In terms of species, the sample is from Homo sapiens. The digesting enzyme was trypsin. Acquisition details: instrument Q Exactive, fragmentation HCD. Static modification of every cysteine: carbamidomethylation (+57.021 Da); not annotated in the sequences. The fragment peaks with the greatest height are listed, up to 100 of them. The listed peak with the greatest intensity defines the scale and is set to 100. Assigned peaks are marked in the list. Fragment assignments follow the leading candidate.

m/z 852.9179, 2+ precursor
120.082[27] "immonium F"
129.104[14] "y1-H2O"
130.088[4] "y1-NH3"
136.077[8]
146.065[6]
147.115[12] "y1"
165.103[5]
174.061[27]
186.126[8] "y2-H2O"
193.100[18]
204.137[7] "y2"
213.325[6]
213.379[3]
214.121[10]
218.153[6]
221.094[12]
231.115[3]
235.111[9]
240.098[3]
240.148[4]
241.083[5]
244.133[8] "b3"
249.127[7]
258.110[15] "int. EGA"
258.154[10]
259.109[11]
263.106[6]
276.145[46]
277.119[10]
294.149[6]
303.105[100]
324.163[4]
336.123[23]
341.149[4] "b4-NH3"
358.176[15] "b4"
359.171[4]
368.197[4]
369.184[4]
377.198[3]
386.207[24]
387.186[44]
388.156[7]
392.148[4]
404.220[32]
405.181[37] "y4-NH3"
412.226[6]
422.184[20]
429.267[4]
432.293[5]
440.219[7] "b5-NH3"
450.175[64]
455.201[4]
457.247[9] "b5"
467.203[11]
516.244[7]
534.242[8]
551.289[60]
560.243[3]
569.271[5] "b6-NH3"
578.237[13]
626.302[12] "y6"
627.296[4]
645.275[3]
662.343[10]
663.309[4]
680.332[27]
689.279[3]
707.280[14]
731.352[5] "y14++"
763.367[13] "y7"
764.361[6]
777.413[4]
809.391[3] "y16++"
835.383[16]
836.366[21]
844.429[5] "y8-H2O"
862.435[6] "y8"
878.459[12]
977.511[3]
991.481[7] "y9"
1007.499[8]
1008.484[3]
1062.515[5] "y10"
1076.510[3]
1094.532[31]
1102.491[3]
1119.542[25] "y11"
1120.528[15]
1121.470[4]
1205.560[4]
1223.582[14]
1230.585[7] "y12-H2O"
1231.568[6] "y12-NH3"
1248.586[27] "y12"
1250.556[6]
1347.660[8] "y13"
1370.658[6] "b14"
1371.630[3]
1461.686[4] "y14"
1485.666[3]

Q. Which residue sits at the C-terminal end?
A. K = lysine.

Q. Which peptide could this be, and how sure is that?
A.
  SGVNVEGAEVHGFSMGK | 0.98

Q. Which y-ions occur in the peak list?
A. y1, y2, y6, y7, y8, y9, y10, y11, y12, y13, y14 and y16.